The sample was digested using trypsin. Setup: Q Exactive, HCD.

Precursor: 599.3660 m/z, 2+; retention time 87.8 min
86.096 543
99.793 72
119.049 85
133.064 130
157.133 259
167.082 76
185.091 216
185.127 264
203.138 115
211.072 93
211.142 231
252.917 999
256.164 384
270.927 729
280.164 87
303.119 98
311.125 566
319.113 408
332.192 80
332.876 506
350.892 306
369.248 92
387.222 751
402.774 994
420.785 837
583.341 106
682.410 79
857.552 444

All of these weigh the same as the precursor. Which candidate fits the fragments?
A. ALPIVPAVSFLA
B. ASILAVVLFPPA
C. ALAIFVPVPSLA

C, i.e. ALAIFVPVPSLA.

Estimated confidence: 99%
Peak identities: 387.222 (y4); 86.096 (imm L/I); 256.164 (b3); 185.127 (b2); 157.133 (a2); 203.138 (y2); 583.341 (y6); 369.248 (b4); 332.192 (internal AIF); 682.410 (y7)